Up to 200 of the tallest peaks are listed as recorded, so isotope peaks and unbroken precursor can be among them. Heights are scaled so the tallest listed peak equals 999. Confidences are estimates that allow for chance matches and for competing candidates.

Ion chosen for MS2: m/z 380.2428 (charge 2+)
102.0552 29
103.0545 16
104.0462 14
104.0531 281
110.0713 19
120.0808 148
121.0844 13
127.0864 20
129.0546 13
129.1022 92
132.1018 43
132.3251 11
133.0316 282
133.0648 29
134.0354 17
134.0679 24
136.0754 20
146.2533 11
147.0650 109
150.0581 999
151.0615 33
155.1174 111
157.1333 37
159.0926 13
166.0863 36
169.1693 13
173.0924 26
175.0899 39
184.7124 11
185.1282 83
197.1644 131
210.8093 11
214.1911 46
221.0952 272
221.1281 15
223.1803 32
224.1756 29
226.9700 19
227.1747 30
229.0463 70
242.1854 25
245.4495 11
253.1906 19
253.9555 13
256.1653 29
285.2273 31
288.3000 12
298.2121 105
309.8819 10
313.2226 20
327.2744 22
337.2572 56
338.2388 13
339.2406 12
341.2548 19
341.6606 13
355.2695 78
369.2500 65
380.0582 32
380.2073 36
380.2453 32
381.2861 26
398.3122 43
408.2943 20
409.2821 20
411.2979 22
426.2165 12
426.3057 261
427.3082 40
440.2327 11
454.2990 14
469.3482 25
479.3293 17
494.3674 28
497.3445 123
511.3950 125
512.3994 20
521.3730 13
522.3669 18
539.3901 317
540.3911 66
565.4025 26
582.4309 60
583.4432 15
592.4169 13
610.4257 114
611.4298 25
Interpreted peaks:
- 104.0531: immonium M
- 150.0581: y1
- 151.0615: y1 isotope
- 157.1333: internal-LA-CO
- 185.1282: internal-LA
- 214.1911: a2
- 221.0952: y2
- 224.1756: b2-H2O
- 227.1747: internal-LL
- 242.1854: b2
- 256.1653: internal-AIA
- 298.2121: internal-LLA
- 327.2744: a3
- 337.2572: b3-H2O
- 338.2388: b3-NH3
- 355.2695: b3
- 369.2500: internal-LAIA
- 380.2453: precursor 2+
- 398.3122: a4
- 408.2943: b4-H2O
- 409.2821: b4-NH3
- 411.2979: internal-LLAI
- 426.3057: b4
- 427.3082: b4 isotope
- 511.3950: a5
- 512.3994: a5 isotope
- 522.3669: b5-NH3
- 539.3901: b5
- 540.3911: b5 isotope
- 582.4309: a6
- 592.4169: b6-H2O
- 610.4257: b6
- 611.4298: b6 isotope
Call: KLLAIAM
Match confidence: 50%
Other candidates: KLLAALM (50%)
Another sequence also explains some of the peaks.
Observed mass: 758.471 Da

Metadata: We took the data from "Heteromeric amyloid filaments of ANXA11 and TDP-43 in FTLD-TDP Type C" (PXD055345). This sample is of Homo sapiens origin. The sample: material: prefrontal cortex, sarkosyl-insoluble filament extract; clinical group: FTLD-TDP type C; extract: sarkosyl-insoluble, chymotrypsin digest; fraction: 1. Protease for the digest: chymotrypsin. Fragment spectra were generated by HCD and measured on Q Exactive Plus.